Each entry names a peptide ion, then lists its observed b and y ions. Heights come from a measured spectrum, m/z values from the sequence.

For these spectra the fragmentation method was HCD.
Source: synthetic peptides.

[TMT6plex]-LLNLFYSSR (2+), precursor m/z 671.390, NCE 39
- 175.119 = 75 = y1
- 262.151 = 14 = y2
- 343.254 = 89 = b1
- 349.183 = 12 = y3
- 456.338 = 35 = b2
- 512.246 = 16 = y4
- 570.381 = 81 = b3
- 659.315 = 20 = y5
- 683.465 = 100 = b4
- 772.399 = 18 = y6
- 830.534 = 66 = b5
- 886.442 = 32 = y7
- 993.597 = 16 = b6
- 999.526 = 47 = y8
- 1080.629 = 9 = b7

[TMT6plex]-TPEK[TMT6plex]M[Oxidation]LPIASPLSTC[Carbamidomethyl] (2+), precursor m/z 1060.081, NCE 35
- 179.048 = 92 = y1
- 280.096 = 44 = y2
- 331.218 = 82 = b1
- 367.128 = 33 = y3
- 480.212 = 5 = y4
- 557.313 = 20 = b3
- 577.265 = 100 = y5
- 636.375 = 23 = b7^2+
- 664.297 = 23 = y6
- 692.917 = 67 = b8^2+
- 728.436 = 77 = b9^2+
- 735.334 = 3 = y7
- 771.952 = 87 = b10^2+
- 820.478 = 8 = b11^2+
- 877.020 = 24 = b12^2+
- 914.571 = 32 = b4
- 920.536 = 10 = b13^2+
- 945.471 = 13 = y9
- 1061.607 = 32 = b5
- 1174.691 = 35 = b6
- 1271.743 = 4 = b7
- 1384.827 = 15 = b8
- 1455.865 = 16 = b9
- 1542.897 = 14 = b10
- 1788.944 = 2 = y14

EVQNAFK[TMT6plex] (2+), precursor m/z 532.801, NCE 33
- 229.118 = 5 = b2
- 357.177 = 7 = b3
- 376.276 = 84 = y1
- 471.220 = 4 = b4
- 523.344 = 100 = y2
- 542.257 = 7 = b5
- 594.381 = 39 = y3
- 708.424 = 47 = y4
- 836.483 = 7 = y5

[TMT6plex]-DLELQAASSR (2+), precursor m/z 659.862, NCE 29
- 175.119 = 56 = y1
- 262.151 = 10 = y2
- 345.197 = 87 = b1
- 349.183 = 6 = y3
- 420.220 = 10 = y4
- 458.281 = 35 = b2
- 491.257 = 23 = y5
- 587.324 = 100 = b3
- 619.316 = 27 = y6
- 700.408 = 44 = b4
- 732.400 = 81 = y7
- 828.466 = 49 = b5
- 861.442 = 35 = y8
- 899.504 = 53 = b6
- 970.541 = 53 = b7
- 974.527 = 84 = y9
- 1057.573 = 26 = b8
- 1144.605 = 20 = b9

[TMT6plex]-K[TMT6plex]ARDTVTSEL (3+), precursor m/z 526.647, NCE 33
- 132.102 = 100 = y1
- 261.145 = 9 = y2
- 294.218 = 3 = b1^2+
- 348.177 = 8 = y3
- 407.787 = 3 = b3^2+
- 449.224 = 3 = y4
- 465.300 = 40 = b4^2+
- 515.824 = 17 = b5^2+
- 565.358 = 25 = b6^2+
- 615.882 = 42 = b7^2+
- 659.398 = 57 = b8^2+
- 723.919 = 91 = b9^2+

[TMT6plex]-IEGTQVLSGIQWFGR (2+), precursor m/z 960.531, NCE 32
- 175.119 = 23 = y1
- 232.140 = 18 = y2
- 343.254 = 95 = b1
- 379.209 = 16 = y3
- 472.297 = 95 = b2
- 529.318 = 24 = b3
- 565.288 = 22 = y4
- 630.366 = 28 = b4
- 693.347 = 20 = y5
- 758.425 = 63 = b5
- 806.431 = 6 = y6
- 857.493 = 73 = b6
- 863.452 = 29 = y7
- 950.484 = 56 = y8
- 970.577 = 59 = b7
- 1057.609 = 29 = b8
- 1063.568 = 58 = y9
- 1114.631 = 30 = b9
- 1162.637 = 34 = y10
- 1227.715 = 36 = b10
- 1290.695 = 31 = y11
- 1355.773 = 36 = b11
- 1391.743 = 18 = y12
- 1448.765 = 82 = y13
- 1541.853 = 10 = b12
- 1577.807 = 100 = y14
- 1688.921 = 4 = b13
- 1745.942 = 12 = b14

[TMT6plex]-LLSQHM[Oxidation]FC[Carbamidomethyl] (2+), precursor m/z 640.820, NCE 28
- 179.048 = 15 = y1
- 326.117 = 17 = y2
- 343.254 = 6 = b1
- 404.748 = 67 = b5^2+
- 456.338 = 6 = b2
- 473.152 = 14 = y3
- 478.265 = 100 = b6^2+
- 543.370 = 5 = b3
- 551.799 = 34 = b7^2+
- 610.211 = 8 = y4
- 671.429 = 43 = b4
- 808.488 = 32 = b5
- 825.302 = 2 = y6
- 955.523 = 4 = b6

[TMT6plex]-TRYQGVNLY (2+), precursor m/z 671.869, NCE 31
- 182.081 = 6 = y1
- 295.165 = 6 = y2
- 331.218 = 2 = b1
- 389.724 = 3 = b4^2+
- 409.208 = 1 = y3
- 418.235 = 5 = b5^2+
- 467.769 = 9 = b6^2+
- 487.319 = 3 = b2
- 524.790 = 100 = b7^2+
- 581.333 = 42 = b8^2+
- 650.382 = 4 = b3
- 778.441 = 3 = b4
- 835.462 = 4 = b5
- 934.531 = 11 = b6
- 1012.521 = 2 = y8
- 1048.574 = 27 = b7
- 1161.658 = 4 = b8

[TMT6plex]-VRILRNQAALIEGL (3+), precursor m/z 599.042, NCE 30
- 132.102 = 62 = y1
- 189.123 = 88 = y2
- 626.396 = 25 = b9^2+
- 682.938 = 100 = b10^2+
- 739.480 = 62 = b11^2+
- 804.001 = 100 = b12^2+
- 832.512 = 50 = b13^2+

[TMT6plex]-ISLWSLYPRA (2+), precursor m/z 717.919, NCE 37
- 246.156 = 3 = y2
- 343.209 = 47 = y3
- 343.254 = 100 = b1
- 430.286 = 66 = b2
- 506.272 = 22 = y4
- 543.370 = 51 = b3
- 619.356 = 12 = y5
- 673.395 = 29 = b9^2+
- 706.388 = 31 = y6
- 729.450 = 31 = b4
- 816.482 = 78 = b5
- 892.468 = 35 = y7
- 929.566 = 51 = b6
- 1005.552 = 21 = y8
- 1092.584 = 94 = y9

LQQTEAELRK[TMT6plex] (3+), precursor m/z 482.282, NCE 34
- 242.150 = 13 = b2
- 323.234 = 9 = y3^2+
- 370.208 = 1 = b3
- 376.276 = 5 = y1
- 387.755 = 2 = y4^2+
- 423.274 = 12 = y5^2+
- 471.256 = 1 = b4
- 487.795 = 8 = y6^2+
- 538.319 = 33 = y7^2+
- 602.348 = 100 = y8^2+
- 666.378 = 12 = y9^2+

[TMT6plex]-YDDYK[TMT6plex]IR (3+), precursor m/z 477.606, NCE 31
- 175.119 = 33 = y1
- 288.203 = 2 = y2
- 323.234 = 2 = y3^2+
- 393.234 = 2 = b1
- 404.766 = 100 = y4^2+
- 462.279 = 48 = y5^2+
- 508.260 = 29 = b2
- 519.793 = 4 = y6^2+
- 572.308 = 48 = b5^2+
- 623.287 = 62 = b3
- 628.850 = 29 = b6^2+
- 786.351 = 2 = b4

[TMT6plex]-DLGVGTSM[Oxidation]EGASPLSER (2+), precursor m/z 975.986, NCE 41
- 175.119 = 42 = y1
- 304.162 = 8 = y2
- 345.197 = 100 = b1
- 391.194 = 7 = y3
- 458.281 = 27 = b2
- 504.278 = 2 = y4
- 515.303 = 62 = b3
- 601.330 = 23 = y5
- 614.371 = 27 = b4
- 671.393 = 16 = b5
- 688.362 = 7 = y6
- 759.400 = 4 = y7
- 772.440 = 10 = b6
- 816.421 = 25 = y8
- 859.472 = 9 = b7
- 945.464 = 8 = y9